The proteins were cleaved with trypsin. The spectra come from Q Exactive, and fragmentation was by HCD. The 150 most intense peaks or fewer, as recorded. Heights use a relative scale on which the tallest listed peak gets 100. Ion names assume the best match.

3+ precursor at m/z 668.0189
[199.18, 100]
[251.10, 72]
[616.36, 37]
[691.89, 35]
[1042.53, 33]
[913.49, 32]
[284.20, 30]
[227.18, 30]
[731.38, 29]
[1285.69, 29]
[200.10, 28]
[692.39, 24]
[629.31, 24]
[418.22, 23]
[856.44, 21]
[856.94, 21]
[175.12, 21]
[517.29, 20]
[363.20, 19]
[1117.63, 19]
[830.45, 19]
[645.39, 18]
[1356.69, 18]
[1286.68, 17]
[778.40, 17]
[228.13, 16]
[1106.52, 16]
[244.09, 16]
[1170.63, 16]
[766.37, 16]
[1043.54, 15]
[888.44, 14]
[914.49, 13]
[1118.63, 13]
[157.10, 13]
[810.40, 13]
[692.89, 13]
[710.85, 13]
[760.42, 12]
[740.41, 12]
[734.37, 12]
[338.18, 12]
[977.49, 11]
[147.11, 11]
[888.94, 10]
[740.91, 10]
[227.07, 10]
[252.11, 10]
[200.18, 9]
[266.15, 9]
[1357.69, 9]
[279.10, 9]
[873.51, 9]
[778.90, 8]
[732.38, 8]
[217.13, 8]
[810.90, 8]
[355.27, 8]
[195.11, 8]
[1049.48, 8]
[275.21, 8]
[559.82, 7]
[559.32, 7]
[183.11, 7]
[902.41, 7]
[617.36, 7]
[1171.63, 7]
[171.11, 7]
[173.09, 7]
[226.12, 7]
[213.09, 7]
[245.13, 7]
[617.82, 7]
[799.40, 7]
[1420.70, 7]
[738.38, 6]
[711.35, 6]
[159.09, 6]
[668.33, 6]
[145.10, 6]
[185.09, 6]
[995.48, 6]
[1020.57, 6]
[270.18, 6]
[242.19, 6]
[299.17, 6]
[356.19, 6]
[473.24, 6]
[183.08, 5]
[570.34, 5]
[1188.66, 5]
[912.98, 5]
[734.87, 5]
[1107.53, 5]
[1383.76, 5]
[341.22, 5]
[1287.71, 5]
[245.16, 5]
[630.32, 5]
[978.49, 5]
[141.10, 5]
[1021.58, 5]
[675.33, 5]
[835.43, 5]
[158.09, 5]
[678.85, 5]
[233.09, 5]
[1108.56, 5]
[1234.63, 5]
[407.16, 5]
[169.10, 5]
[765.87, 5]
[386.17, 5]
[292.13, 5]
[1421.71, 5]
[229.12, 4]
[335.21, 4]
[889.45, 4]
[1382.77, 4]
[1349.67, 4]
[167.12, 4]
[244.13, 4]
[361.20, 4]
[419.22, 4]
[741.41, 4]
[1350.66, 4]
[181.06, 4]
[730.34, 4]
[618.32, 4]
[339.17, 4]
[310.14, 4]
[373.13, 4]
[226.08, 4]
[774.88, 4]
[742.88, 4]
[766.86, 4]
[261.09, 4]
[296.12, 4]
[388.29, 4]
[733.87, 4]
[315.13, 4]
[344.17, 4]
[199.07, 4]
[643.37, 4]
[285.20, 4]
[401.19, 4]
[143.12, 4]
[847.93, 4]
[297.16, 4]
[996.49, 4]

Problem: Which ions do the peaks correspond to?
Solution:
- y1, 175.12
- y2, 361.20
- y3, 418.22
- y4, 517.29
- y5, 616.36
- y6, 731.38
- y7, 830.45
- y8, 977.49
- y9, 1106.52
- y10, 1234.63
- y10 2+, 617.82
- y11 2+, 675.33
- y12, 1420.70
- y12 2+, 710.85
- y13 2+, 774.88
- y14 2+, 810.40
- y16 2+, 888.44
- b2, 227.18
- b3, 284.20
- y1-NH3, 158.09
- y2-NH3, 344.17
- y3-NH3, 401.19
- y8-CH4SO, 913.49
- y9-CH4SO, 1042.53
- y10-CH4SO, 1170.63
- y12-CH4SO, 1356.69
- y12-CH4SO 2+, 678.85
- y13-CH4SO 2+, 742.88
- y13-H2O 2+, 765.87
- y13-NH3 2+, 766.37
- y14-CH4SO 2+, 778.40
- y16-CH4SO 2+, 856.44
- b14-H2O 2+, 734.37
- a2, 199.18
- internal GVA, 228.13
- internal IGV, 270.18
- internal VAQ, 299.17
- internal QAD, 315.13
- internal IGVA, 341.22
- internal GVAQ, 356.19
- internal AQAD, 386.17
- Imm-W, 159.09
- a2 M+1, 200.18
- b3 M+1, 285.20
- y3 M+1, 419.22
- y5 M+1, 617.36
- y10 2+ M+1, 618.32
- y12 2+ M+1, 711.35
- y6 M+1, 732.38
- b14-H2O 2+ M+1, 734.87
- y13-NH3 2+ M+1, 766.86
- y14-CH4SO 2+ M+1, 778.90
- y14 2+ M+1, 810.90
- y16-CH4SO 2+ M+1, 856.94
- y16 2+ M+1, 888.94
- y16 2+ M+2, 889.45
- y8-CH4SO M+1, 914.49
- y8 M+1, 978.49
- y9-CH4SO M+1, 1043.54
- y9 M+1, 1107.53
- y10-CH4SO M+1, 1171.63
- y12-CH4SO M+1, 1357.69
- y12 M+1, 1421.71

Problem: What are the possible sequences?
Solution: IIGVAQADKEM(+15.99)VDVVGWR
Assignment confidence: 99%
Not ruled out: nothing close

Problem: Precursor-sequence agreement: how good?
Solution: Calc. m/z 668.0191, error -0.2 ppm.

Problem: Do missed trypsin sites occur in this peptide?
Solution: Missed cleavage count: 1; located after K9.

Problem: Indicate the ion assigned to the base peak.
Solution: That's a2 at m/z 199.18, in other words the first 2 residues (II), charge 1+, minus CO.